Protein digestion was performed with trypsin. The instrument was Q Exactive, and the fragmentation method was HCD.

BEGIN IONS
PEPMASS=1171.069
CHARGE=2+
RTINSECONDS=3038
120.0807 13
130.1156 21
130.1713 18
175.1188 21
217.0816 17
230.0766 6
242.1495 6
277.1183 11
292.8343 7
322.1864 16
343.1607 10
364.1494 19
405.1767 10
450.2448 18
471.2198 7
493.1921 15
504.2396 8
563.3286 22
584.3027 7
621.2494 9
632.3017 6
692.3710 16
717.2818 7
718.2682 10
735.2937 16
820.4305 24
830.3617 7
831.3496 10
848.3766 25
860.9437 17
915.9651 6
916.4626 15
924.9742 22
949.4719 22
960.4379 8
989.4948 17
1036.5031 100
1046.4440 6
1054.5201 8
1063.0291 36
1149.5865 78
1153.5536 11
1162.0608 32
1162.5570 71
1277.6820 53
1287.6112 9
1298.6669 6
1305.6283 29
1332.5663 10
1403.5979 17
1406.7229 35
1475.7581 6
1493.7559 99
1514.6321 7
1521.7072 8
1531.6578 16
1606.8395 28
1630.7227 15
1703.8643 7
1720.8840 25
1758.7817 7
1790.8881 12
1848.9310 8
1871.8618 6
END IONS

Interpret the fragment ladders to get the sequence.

With m/z 1171.069 and charge 2+, the precursor has a neutral mass of 2340.123 Da.

With water plus a proton (19.018) as the starting point, the y ladder from the C-terminus reads:
y1 175.1188: +156.1010 = R
y2 322.1864: +147.0676 = F
y3 450.2448: +128.0584 = Q
y4 563.3286: +113.0838 = L/I
y5 692.3710: +129.0424 = E
y6 820.4305: +128.0595 = Q
y7 949.4719: +129.0414 = E
y8 1036.5031: +87.0312 = S
y9 1149.5865: +113.0834 = L/I
y10 1277.6820: +128.0955 = K
y11 1406.7229: +129.0409 = E
y12 1493.7559: +87.0330 = S
y13 1606.8395: +113.0836 = L/I
y14 1720.8840: +114.0445 = N
y15 1848.9310: +128.0470 = Q
Last y ion to MH+: 492.20 = an unresolved gap

b series from the N-terminal end, starting value H+ (1.007):
b2 217.0816: +216.0743 = perhaps D + T, or E + S (order unknown)
b3 364.1494: +147.0678 = F
b4 493.1921: +129.0427 = E
b5 621.2494: +128.0573 = Q
b6 735.2937: +114.0443 = N
b7 848.3766: +113.0829 = L/I
b(n) 1305.6283: +457.2517 = an unresolved gap
b(n) 1521.7072: +216.0789 = perhaps D + T, or E + S (order unknown)

Result: [gap 216.0743]FEQNLSEKLSEQELQFR, incomplete where a mass is shown. Each L may be isoleucine.

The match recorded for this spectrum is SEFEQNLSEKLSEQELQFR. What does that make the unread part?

Gap 216.0743 -> SE (216.075)
Total: 2340.123 Da calculated, 2340.123 Da from the precursor.

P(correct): 0.99
Labelled peaks: 120.08 = imm F; 175.12 = y1; 217.08 = b2; 242.15 = internal LQ; 277.12 = internal EF; 322.19 = y2; 364.15 = b3; 405.18 = internal FEQ; 450.24 = y3; 493.19 = b4; 563.33 = y4; 621.25 = b5; 692.37 = y5; 717.28 = b6-18; 718.27 = b6-17; 735.29 = b6; 820.43 = y6; 830.36 = b7-18; 831.35 = b7-17; 848.38 = b7; 860.94 = y14^2; 915.97 = y15-18^2; 916.46 = y15-17^2; 924.97 = y15^2; 949.47 = y7; 989.49 = y16^2; 1036.50 = y8; 1046.44 = b9-18; 1054.52 = y17-17^2; 1063.03 = y17^2; 1149.59 = y9; 1162.06 = parent-18^2; 1162.56 = parent-17^2; 1277.68 = y10; 1287.61 = b11-18; 1305.63 = b11; 1406.72 = y11; 1475.76 = y12-18; 1493.76 = y12; 1521.71 = b13; 1606.84 = y13; 1703.86 = y14-17; 1720.88 = y14; 1848.93 = y15
Apparently also in the isolation window: NDLQLQVQAEQDNLNDAEER, 2+, precursor 1171.55. Ions: 230.08 = b2; 343.16 = b3; 471.22 = b4; 504.24 = y4; 584.30 = b5; 960.44 = y8; 1332.57 = y11; 1403.60 = y12; 1531.66 = y13; 1630.72 = y14; 1758.78 = y15; 1871.86 = y16